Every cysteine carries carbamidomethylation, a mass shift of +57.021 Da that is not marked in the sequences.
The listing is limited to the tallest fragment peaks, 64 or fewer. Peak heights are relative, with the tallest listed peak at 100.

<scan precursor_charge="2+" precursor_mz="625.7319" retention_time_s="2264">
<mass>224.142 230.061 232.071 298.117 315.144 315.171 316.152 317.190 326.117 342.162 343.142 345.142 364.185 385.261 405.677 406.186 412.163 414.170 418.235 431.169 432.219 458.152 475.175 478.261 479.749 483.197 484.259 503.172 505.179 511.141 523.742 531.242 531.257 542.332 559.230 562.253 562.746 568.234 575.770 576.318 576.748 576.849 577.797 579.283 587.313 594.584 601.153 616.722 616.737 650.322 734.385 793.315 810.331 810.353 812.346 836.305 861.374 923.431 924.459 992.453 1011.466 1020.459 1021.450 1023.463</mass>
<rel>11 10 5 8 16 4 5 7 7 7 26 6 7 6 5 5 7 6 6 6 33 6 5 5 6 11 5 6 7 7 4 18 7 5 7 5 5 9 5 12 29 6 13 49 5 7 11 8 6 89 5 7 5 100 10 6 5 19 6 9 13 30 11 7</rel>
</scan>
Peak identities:
y(3) +AAR: 317.190
y(4) +D: 432.219
y(5) +F: 579.283
y(6) +A: 650.322
y(7) +C: 810.353
y(7)^2: 405.677
y(8) +L: 923.431
b(4): 601.153
y(5)-NH3: 562.253
y(7)-NH3: 793.315
y(9)-H3PO4: 992.453
b(2)-H3PO4: 230.061
b(3)-H3PO4: 343.142
b(4)-H3PO4: 503.172
b(7)-H3PO4: 836.305
prec-H3PO4^2: 576.748
prec-H2O^2: 616.737
Peptide call: CS[+79.9663]LCAFDAAR
ID confidence: 0.99
Next best: n/a
Modifications: phosphorylation on S2
Elemental formula: C47H76N15O19PS2
Theoretical neutral mass: 1249.4621 Da
Precursor mass error: -10.3 ppm
Explained intensity: 53%
Cleavages seen: 6 of 9
From protein: Keratinocyte-associated protein 3 (KRTCAP3, Q53RY4)
Protein positions: 4-13
Residues the ladder does not order: C1-S2, A8-R10

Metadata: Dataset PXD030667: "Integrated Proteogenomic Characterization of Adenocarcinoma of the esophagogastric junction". The sample was sourced from Homo sapiens. Digested with trypsin. MS instrument: autoflex.